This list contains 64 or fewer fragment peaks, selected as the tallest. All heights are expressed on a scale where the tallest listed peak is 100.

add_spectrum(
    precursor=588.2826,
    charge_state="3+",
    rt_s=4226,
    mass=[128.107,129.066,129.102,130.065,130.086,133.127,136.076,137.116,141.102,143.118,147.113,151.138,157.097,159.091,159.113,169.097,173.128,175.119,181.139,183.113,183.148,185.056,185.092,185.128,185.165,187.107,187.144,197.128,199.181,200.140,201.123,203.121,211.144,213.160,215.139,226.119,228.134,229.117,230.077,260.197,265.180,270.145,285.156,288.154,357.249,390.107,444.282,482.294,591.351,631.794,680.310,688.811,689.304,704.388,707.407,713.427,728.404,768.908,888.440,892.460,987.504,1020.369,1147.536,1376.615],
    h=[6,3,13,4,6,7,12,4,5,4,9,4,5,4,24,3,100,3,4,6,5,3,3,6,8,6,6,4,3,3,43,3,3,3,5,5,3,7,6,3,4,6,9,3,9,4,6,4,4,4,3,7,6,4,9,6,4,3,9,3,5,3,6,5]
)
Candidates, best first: {"SISVNN(deam)C(cam)VC(cam)HFSPLK": "leaning", "SISVN(deam)NC(cam)VC(cam)HFSPLK": "doubtful"}
Protein match: Proliferation-associated protein 2G4 (PA2G4, Q9UQ80)
Residues: 79-93
Species: Homo sapiens
Observed mass: 1761.826 Da
Peak annotations, assuming the first: 147.113 -> y1 +K; 260.197 -> y2 +L; 357.249 -> y3 +P; 444.282 -> y4 +S; 591.351 -> y5 +F; 728.404 -> y6 +H; 888.440 -> y7 +C(cam); 987.504 -> y8 +V; 1147.536 -> y9 +C(cam); 631.794 -> y10^2 +N(deam); 1376.615 -> y11 +N; 688.811 -> y11^2; 201.123 -> b2 +SI; 288.154 -> b3 +S; 129.102 -> y1-H2O; 130.086 -> y1-NH3; 183.113 -> b2-H2O; 270.145 -> b3-H2O; 173.128 -> a2; 157.097 -> internal-SP-CO; 159.113 -> internal-SV-CO; 169.097 -> internal-SV-H2O; 183.148 -> internal-PL-CO; 185.092 -> internal-SP; 187.107 -> internal-SV; 211.144 -> internal-PL; 230.077 -> internal-NN(deam); 390.107 -> internal-NN(deam)C(cam)

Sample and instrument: This sample is of Homo sapiens origin. Sample conditions: material: cultured cells; fraction: HILIC fraction 11. Tandem mass spectra were obtained by HCD.